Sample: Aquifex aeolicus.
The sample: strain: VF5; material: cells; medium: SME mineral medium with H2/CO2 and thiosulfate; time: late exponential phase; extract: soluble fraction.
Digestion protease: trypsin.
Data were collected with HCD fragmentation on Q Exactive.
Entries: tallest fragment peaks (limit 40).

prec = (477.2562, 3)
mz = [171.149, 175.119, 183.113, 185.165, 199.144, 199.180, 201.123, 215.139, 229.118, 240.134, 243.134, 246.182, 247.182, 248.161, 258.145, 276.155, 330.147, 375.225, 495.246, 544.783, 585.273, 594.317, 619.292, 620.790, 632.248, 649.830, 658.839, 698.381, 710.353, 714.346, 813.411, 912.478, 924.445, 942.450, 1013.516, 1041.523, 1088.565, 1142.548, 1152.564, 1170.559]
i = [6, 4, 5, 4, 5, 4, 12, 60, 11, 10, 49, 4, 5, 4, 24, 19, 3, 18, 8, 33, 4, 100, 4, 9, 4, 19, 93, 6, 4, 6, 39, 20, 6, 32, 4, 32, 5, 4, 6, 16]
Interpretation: IEVVVRDEDVEK - 99%
Monoisotopic mass: 1428.7460 Da
Backbone bonds with an ion: 7 of 11
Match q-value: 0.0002
Source protein: Nitrogen regulatory protein P-II (glnB, O66513)
Location: 61-72
Taxon: Aquifex aeolicus
Neutral mass: 1428.747 Da
Labelled peaks:
  171.15 internal VV-CO
  199.14 internal VV
  201.12 internal EV-CO
  215.14 a_2
  229.12 internal EV
  243.13 b_2
  258.15 y_2-H2O
  276.16 y_2
  375.23 y_3
  495.25 y_8++
  544.78 y_9++
  594.32 y_10++
  619.29 y_5
  649.83 y_11-H2O++
  658.84 y_11++
  1088.57 y_9